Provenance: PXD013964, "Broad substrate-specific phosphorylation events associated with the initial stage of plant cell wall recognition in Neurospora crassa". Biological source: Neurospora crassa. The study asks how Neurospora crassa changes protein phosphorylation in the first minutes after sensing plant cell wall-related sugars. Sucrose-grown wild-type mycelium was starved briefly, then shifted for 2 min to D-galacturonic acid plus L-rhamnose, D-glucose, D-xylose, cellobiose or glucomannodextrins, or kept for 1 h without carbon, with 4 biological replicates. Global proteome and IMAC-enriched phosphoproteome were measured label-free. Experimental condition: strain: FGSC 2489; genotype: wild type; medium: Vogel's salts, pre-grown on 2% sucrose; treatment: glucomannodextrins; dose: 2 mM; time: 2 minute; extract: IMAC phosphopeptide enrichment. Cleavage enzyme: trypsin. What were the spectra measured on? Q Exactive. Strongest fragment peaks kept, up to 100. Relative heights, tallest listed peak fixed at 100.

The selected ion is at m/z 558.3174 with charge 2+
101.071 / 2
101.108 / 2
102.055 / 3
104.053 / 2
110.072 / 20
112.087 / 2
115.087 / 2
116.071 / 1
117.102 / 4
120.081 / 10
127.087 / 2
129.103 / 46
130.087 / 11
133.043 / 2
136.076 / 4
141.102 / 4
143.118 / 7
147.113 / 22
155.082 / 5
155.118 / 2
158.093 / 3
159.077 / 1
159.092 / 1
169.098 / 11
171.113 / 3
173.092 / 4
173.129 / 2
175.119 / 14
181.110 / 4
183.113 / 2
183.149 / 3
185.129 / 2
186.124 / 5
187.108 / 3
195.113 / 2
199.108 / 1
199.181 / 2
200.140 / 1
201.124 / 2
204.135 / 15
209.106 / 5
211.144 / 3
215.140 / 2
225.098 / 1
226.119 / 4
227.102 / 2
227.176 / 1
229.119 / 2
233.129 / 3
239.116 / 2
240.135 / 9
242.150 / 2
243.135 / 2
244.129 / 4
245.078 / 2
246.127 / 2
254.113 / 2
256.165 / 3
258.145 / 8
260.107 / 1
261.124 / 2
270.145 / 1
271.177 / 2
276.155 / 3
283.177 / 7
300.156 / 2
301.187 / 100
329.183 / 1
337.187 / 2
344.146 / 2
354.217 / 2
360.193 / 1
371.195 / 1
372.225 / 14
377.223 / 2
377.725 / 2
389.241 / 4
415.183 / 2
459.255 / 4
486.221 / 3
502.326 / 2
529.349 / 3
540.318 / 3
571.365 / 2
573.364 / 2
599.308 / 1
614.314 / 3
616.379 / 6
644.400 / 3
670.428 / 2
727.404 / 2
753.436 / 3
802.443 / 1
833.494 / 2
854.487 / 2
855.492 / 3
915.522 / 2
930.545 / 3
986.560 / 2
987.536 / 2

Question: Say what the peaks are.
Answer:
101.108: a(1)
102.055: imm(E)
129.103: y(1)-H2O
130.087: y(1)-NH3
147.113: y(1)
226.119: b(2)-H2O
227.102: b(2)-NH3
244.129: b(2)
258.145: y(2)-H2O
276.155: y(2)
389.241: y(3)
502.326: y(4)
573.364: y(5)
614.314: b(6)
644.400: y(6)
727.404: b(7)
854.487: y(8)-H2O
855.492: y(8)-NH3
987.536: y(9)

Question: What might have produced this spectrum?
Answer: KDEVAALLEK (prob. 99%)

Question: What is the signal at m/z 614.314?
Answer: m/z 614.314 is assigned as b(6), that is, the first 6 residues (KDEVAA), charge 1+.

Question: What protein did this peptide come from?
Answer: Elongation factor 2 (cot-3, Q96X45), residues 294 to 303.

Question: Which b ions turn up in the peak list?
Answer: b2, b6 and b7.